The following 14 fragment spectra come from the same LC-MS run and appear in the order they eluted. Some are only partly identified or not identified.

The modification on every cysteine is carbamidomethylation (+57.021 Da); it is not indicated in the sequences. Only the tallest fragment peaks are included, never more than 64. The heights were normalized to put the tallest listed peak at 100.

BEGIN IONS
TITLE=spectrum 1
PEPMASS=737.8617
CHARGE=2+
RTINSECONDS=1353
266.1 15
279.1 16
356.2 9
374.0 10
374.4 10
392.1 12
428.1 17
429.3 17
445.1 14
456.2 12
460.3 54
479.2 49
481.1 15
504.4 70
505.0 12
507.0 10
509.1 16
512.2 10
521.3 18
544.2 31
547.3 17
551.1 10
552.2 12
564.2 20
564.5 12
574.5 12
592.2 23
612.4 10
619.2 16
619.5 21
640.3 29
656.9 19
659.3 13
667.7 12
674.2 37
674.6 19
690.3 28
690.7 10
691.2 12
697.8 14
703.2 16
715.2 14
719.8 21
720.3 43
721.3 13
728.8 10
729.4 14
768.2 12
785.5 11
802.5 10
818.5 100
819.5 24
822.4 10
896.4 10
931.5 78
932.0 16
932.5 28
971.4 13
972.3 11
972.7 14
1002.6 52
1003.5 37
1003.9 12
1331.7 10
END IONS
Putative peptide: GSNDVALQADGSGKR (very strong)
What each peak is:
y5	504.4
y6	619.5
y7	690.3
y8	818.5
y9	931.5
y10	1002.6
b4	374.0
b6	544.2
b8	785.5
b10	971.4
y4-H2O	429.3
b4-H2O	356.2
b5-NH3	456.2
b7-NH3	640.3
b8-NH3	768.2
a5	445.1
precursor-H2O(2+)	728.8
y8 isotope	819.5
b10 isotope	972.3
y10 isotope	1003.5

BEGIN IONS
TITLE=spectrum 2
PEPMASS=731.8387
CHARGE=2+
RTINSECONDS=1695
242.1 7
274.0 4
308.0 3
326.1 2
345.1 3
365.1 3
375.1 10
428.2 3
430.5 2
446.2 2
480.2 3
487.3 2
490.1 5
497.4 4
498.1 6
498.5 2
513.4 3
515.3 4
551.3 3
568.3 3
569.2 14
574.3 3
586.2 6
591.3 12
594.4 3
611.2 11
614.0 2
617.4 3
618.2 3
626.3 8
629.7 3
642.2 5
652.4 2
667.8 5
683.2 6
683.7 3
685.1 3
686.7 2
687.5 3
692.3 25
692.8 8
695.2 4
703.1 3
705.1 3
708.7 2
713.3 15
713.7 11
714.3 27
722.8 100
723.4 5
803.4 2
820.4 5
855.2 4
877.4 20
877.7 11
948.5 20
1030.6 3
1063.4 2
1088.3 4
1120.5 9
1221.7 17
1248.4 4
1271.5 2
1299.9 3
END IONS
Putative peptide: QLTGDAGQTTDAER (very strong)
What each peak is:
y3	375.1
y4	490.1
y5	591.3
y6	692.3
y7	820.4
y8	877.4
y9	948.5
y10	1063.4
y11	1120.5
y12	1221.7
y12(2+)	611.2
b2	242.1
b5	515.3
b6	586.2
y5-NH3	574.3
y7-NH3	803.4
b3-NH3	326.1
b5-NH3	498.1
b6-H2O	568.3
b6-NH3	569.2
b7-NH3	626.3
b13-NH3	1271.5
a5	487.3
precursor-H2O(2+)	722.8

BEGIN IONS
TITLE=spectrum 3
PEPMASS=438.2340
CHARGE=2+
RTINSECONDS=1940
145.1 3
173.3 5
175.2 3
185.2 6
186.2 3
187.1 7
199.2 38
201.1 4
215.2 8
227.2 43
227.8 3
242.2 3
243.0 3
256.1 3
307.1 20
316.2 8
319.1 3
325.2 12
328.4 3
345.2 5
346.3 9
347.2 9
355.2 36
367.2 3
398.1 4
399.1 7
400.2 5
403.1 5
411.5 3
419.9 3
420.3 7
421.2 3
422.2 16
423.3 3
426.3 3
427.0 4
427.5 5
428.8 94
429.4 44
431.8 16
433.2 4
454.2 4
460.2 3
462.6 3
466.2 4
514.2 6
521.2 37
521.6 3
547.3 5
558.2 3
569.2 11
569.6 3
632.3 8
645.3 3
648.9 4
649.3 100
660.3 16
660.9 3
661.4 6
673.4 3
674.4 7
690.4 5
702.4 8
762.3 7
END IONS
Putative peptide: ILQVDCK (very strong)
What each peak is:
y2	307.1
y3	422.2
y4	521.2
y5	649.3
y5(2+)	325.2
y6	762.3
b2	227.2
b3	355.2
b4	454.2
b5	569.2
y5-NH3	632.3
a2	199.2
precursor-H2O(2+)	428.8
y3 isotope	423.3

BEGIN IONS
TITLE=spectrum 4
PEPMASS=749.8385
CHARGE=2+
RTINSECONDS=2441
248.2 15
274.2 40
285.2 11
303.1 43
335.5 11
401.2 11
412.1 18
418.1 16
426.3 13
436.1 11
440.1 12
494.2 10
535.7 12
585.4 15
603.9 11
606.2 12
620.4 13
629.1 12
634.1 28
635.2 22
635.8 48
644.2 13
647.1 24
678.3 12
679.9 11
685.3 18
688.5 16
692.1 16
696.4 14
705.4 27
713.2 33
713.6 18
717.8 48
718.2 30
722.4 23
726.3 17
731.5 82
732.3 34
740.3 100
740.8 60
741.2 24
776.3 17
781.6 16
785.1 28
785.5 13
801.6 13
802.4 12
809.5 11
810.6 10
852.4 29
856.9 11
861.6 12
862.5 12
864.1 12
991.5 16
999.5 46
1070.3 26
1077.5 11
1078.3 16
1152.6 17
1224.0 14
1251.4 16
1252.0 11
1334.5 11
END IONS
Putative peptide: LDEAAM[+15.9949]AM[+15.9949]SEAVTK (very strong)
What each peak is:
y2	248.2
y4	418.1
y6	634.1
y8	852.4
y9	999.5
y10	1070.3
y10(2+)	535.7
y12(2+)	635.8
b6	647.1
b7	718.2
b12	1251.4
b6-H2O	629.1
b13-H2O	1334.5
a4 or y4-NH3	401.2
precursor-H2O(2+)	740.8

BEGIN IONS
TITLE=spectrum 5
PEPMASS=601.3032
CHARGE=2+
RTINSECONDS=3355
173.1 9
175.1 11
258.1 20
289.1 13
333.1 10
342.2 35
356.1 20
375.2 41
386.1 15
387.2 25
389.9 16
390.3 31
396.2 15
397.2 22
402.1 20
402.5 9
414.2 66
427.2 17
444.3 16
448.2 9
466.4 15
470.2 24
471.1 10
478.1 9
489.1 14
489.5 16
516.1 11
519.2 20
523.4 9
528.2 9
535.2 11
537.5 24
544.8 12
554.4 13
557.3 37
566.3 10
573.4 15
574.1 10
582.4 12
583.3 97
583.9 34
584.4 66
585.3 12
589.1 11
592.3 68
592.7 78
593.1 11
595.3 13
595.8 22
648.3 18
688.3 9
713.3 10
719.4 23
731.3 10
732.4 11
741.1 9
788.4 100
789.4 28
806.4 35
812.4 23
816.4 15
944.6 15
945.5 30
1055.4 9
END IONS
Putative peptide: GAEGVGELVGGEK (very strong)
What each peak is:
y3	333.1
y4	390.3
y7	731.3
y8	788.4
y9(2+)	444.3
y10	944.6
y11(2+)	537.5
b3	258.1
b5	414.2
b8	713.3
b9	812.4
b12	1055.4
b5-H2O	396.2
precursor-H2O(2+)	592.7
y8 isotope	789.4

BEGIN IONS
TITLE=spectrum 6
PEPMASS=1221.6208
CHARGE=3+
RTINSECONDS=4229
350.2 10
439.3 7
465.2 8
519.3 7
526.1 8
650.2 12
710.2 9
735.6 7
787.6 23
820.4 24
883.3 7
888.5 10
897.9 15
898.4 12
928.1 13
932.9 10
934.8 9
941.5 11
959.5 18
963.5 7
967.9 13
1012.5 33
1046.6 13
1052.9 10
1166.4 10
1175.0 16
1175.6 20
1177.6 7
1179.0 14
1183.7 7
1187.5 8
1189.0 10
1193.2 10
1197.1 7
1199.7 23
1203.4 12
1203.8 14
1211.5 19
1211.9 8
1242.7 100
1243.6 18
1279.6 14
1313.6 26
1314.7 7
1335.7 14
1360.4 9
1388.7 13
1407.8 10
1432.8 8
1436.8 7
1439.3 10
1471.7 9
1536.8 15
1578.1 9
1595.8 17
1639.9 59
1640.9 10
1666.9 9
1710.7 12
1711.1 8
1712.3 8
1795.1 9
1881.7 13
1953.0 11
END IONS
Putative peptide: ITPPQTAQQQSVQSTAGASAAPASAAPVSATPVSGAAASK (strong)
What each peak is:
y10	888.5
y11	959.5
y12	1046.6
y14	1242.7
y15	1313.6
y17	1471.7
y19	1639.9
y20	1710.7
y22(2+)	934.8
b12	1279.6
b13	1407.8
b15	1595.8
b16	1666.9
b18(2+)	897.9
b20	1953.0
b21(2+)	1012.5
b25(2+)	1175.6
b26(2+)	1211.5
b33(2+)	1536.8
y28-H2O(2+)	1183.7
b5-H2O	519.3
b20-H2O(2+)	967.9
b25-H2O(2+)	1166.4
b8-NH3 or y19(2+)	820.4
y11-H2O or b19(2+)	941.5
y14 isotope	1243.6
y15 isotope	1314.7
y19 isotope	1640.9

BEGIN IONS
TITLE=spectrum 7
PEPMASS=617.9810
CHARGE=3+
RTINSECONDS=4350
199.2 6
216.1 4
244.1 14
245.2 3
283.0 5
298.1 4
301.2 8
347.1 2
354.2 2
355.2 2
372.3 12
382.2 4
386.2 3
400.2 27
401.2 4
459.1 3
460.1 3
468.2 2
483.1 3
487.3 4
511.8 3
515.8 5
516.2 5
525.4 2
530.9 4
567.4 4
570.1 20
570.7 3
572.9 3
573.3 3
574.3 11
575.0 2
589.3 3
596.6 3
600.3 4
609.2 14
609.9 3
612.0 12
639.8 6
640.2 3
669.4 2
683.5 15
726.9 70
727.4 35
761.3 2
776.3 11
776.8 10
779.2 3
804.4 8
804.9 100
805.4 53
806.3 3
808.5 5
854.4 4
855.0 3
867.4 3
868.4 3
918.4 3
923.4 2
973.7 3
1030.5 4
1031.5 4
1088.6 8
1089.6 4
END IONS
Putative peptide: SGVGVSSMGVM[+15.9949]KPELVMK (weak); alternatively SGVGVSSM[+15.9949]GVMKPELVMK (very weak); alternatively SGVGVSSMGVMKPELVM[+15.9949]K (very weak)
What each peak is, assuming the first:
y11(2+)	639.8
y12(2+)	683.5
y13(2+)	726.9
y14(2+)	776.3
y15(2+)	804.9
y16(2+)	854.4
y16(3+)	570.1
b3	244.1
b4	301.2
b5	400.2
b6	487.3
a3	216.1
a5	372.3
b7 or y10(2+)	574.3
precursor-H2O(3+)	612.0
b5 isotope	401.2

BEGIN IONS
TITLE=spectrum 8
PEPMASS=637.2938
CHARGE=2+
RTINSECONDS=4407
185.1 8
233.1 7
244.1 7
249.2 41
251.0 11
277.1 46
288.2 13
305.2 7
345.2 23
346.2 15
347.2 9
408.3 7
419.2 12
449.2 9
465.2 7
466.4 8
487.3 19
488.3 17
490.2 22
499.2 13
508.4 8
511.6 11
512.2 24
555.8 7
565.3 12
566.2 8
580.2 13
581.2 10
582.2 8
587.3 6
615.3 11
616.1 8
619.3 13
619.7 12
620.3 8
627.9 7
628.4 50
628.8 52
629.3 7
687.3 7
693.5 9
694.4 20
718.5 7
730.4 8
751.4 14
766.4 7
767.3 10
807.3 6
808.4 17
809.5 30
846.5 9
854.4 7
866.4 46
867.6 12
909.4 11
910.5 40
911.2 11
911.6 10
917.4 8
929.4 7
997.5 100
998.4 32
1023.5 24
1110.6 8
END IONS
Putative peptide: YLMDNFANSAK (very strong)
What each peak is:
y3	305.2
y4	419.2
y5	490.2
y7	751.4
y8	866.4
y9	997.5
y9(2+)	499.2
y10	1110.6
y10(2+)	555.8
b2	277.1
b3	408.3
y3-NH3	288.2
b6-H2O	766.4
b6-NH3	767.3
a2	249.2
y6-H2O or b5-H2O	619.3
precursor-H2O(2+)	628.8
y8 isotope	867.6
y9 isotope	998.4

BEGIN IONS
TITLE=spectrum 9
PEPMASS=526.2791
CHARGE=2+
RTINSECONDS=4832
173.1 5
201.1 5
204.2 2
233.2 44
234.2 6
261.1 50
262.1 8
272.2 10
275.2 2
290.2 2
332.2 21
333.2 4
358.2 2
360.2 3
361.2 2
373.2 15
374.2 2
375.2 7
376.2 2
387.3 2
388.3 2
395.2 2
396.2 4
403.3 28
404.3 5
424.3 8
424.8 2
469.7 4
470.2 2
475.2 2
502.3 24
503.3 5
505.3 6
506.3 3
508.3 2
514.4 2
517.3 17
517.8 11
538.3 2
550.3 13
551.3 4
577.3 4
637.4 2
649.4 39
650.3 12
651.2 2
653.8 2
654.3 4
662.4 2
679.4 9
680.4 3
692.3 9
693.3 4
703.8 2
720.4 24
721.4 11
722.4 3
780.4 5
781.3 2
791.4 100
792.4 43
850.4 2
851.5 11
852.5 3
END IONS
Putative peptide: LFAAFETPR (very strong)
What each peak is:
y2	272.2
y3	373.2
y4	502.3
y5	649.4
y6	720.4
y7	791.4
y7(2+)	396.2
b2	261.1
b3	332.2
b4	403.3
b5	550.3
b6	679.4
b7	780.4
a2	233.2
a4	375.2
precursor-H2O(2+)	517.3
y3 isotope	374.2
b4 isotope	404.3
y4 isotope	503.3
b5 isotope	551.3
y5 isotope	650.3
b6 isotope	680.4
y6 isotope	721.4
b7 isotope	781.3
y7 isotope	792.4

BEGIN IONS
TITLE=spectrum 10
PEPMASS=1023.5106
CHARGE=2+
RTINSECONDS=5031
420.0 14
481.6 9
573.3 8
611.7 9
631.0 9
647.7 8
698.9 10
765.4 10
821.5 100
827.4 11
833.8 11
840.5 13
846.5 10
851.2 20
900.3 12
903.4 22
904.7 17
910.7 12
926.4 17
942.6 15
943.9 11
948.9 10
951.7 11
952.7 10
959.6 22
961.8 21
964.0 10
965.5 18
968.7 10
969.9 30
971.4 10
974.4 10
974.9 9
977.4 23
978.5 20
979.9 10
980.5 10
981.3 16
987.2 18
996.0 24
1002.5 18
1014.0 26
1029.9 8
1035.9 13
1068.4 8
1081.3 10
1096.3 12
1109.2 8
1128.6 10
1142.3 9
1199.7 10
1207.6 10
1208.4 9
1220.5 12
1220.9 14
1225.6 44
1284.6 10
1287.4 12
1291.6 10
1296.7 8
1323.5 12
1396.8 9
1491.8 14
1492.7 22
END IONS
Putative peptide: AVVANVGSGAGADGVPSFESVR (strong)
What each peak is:
y7	821.5
y12	1220.5
y13	1291.6
y16	1492.7
b15	1225.6
y8-NH3	903.4
y9-H2O	959.6
b15-H2O	1207.6

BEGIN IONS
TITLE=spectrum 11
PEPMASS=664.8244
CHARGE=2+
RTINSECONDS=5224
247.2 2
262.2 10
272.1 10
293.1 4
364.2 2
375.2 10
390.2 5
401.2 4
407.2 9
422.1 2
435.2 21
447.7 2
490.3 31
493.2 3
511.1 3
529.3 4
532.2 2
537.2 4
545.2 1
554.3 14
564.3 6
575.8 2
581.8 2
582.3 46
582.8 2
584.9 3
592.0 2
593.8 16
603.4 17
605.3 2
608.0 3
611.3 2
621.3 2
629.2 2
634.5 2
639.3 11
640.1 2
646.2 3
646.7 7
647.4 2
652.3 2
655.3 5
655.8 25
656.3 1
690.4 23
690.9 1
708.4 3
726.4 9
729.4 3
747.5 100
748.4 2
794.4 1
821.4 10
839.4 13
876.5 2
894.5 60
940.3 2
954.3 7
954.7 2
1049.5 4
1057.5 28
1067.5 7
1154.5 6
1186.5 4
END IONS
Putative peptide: AAEYFGSLDLSR (very strong)
What each peak is:
y2	262.2
y3	375.2
y4	490.3
y5	603.4
y6	690.4
y7	747.5
y8	894.5
y9	1057.5
y9(2+)	529.3
y10	1186.5
y10(2+)	593.8
b3	272.1
b4	435.2
b5	582.3
b6	639.3
b7	726.4
b8	839.4
b9	954.3
b10	1067.5
b11	1154.5
y7-H2O	729.4
y8-H2O	876.5
b5-H2O	564.3
b6-H2O	621.3
b7-H2O	708.4
b8-H2O	821.4
b10-H2O	1049.5
a4	407.2
a5	554.3
a6	611.3
precursor-H2O(2+)	655.8
y7 isotope	748.4

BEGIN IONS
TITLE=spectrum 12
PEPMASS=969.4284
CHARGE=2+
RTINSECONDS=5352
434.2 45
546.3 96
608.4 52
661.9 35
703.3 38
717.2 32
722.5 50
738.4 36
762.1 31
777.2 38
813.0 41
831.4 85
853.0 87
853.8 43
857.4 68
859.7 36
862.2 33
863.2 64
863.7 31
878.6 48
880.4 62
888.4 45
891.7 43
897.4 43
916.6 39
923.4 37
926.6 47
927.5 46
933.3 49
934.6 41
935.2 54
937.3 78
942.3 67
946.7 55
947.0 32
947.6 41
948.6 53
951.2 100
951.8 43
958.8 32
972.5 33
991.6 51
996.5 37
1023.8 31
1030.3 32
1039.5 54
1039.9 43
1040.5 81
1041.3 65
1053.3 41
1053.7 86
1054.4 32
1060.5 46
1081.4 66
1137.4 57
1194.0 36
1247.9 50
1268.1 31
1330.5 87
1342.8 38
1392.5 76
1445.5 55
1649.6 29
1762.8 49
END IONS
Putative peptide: YLTDDPNM[+15.9949]DPVDWVNK (strong)
What each peak is:
y4	546.3
y7	857.4
y8	972.5
y11	1330.5
y12	1445.5
y14(2+)	831.4
b9	1081.4
b12	1392.5
a14	1649.6

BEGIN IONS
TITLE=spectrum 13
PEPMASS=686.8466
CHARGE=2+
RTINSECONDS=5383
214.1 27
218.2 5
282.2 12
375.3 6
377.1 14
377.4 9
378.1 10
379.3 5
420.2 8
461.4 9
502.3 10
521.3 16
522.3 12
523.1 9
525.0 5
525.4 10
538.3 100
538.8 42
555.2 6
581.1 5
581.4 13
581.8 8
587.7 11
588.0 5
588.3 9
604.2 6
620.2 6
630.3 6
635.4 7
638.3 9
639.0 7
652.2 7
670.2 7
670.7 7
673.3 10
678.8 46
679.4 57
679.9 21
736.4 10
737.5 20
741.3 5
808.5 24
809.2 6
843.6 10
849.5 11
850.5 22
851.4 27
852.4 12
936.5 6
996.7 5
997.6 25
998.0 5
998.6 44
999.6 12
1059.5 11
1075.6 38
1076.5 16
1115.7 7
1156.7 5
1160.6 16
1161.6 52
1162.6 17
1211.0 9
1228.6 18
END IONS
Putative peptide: VNYFNTLTMAAK (strong)
What each peak is:
y2	218.2
y4	420.2
y5	521.3
y8	849.5
y9	996.7
b2	214.1
b3	377.1
b5	638.3
b5-H2O	620.2
b8-NH3	936.5

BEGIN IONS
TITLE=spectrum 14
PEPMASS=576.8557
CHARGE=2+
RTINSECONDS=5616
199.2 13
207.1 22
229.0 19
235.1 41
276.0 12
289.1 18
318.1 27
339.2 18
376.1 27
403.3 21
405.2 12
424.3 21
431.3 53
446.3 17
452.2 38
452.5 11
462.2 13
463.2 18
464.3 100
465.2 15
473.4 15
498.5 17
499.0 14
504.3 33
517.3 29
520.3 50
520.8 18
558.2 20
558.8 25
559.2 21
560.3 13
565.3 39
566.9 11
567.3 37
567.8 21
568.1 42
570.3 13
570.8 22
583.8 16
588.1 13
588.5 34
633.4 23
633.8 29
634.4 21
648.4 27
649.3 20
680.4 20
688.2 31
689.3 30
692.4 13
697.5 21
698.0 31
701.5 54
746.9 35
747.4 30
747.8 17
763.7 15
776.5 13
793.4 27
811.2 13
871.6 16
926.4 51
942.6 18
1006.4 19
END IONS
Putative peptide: LPAGILAATLGR (very strong)
What each peak is:
y4	446.3
y5	517.3
y6	588.5
y7	701.5
y9	871.6
y10	942.6
y11(2+)	520.3
b4	339.2
b5	452.2
b6	565.3
a5	424.3
precursor-H2O(2+)	568.1

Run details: The sample comes from Prymnesium parvum. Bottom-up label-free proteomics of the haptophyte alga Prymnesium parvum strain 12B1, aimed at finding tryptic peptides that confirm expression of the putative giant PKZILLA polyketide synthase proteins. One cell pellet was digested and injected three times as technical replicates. Recorded for this sample: strain: 12B1; material: lyophilized cell pellet; extract: tryptic peptides (urea/SDS lysate). The proteins were cleaved with trypsin. MS instrument: Orbitrap Fusion | fragmentation: CID. Fragments were measured at unit resolution, so match them within 0.5 m/z.